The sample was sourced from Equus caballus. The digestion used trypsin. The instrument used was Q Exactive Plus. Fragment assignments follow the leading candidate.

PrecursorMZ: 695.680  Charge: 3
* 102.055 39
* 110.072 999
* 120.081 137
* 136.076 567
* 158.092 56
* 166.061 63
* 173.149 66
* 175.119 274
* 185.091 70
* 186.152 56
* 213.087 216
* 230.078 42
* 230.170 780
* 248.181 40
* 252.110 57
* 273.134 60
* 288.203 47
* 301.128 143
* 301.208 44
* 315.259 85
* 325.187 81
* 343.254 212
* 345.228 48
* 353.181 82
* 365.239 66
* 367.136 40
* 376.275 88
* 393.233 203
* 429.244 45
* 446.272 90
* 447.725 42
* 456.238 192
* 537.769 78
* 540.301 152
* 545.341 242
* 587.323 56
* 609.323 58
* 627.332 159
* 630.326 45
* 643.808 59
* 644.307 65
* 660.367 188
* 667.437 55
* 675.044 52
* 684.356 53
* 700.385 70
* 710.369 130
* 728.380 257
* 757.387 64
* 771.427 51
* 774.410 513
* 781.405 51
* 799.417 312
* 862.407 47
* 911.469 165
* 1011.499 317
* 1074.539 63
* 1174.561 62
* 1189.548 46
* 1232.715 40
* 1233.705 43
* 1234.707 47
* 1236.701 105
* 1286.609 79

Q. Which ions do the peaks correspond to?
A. {"y1": 175.119, "y2": 288.203, "y4": 446.272, "y5": 545.341, "y6": 660.367, "y7": 774.410, "y8": 911.469, "y8++": 456.238, "y9": 1074.539, "y9++": 537.769, "y10": 1189.548, "y11": 1286.609, "y11++": 643.808, "b1": 393.233, "b2": 540.301, "b3": 627.332, "b4": 728.380, "b5": 799.417, "b7": 1011.499, "b8": 1174.561, "y1-NH3": 158.092, "y4-NH3": 429.244, "y7-NH3": 757.387, "y8-NH3++": 447.725, "b3-H2O": 609.323, "b4-H2O": 710.369, "b5-H2O": 781.405, "a1": 365.239, "a4": 700.385, "a5": 771.427, "internal PD-CO": 185.091, "internal PD": 213.087, "internal ND": 230.078, "internal HN": 252.110, "internal YH-CO": 273.134, "internal YH": 301.128, "internal HND": 367.136, "H immonium": 110.072, "F immonium": 120.081, "Y immonium": 136.076, "whole tag": 230.170, "y11++ isotope": 644.307}

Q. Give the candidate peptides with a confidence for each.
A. [+229.1629]-YFSTAPDYHNDVTGIR
Estimated confidence: firm

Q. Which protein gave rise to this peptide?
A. Jacalin-type lectin domain-containing protein (A0A3Q2I8J7), residues 73 to 88.

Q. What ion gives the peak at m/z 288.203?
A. m/z 288.203 = y2; the last 2 residues (IR), charge 1+.

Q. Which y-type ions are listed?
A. y1, y2, y4, y5, y6, y7, y8, y9, y10 and y11.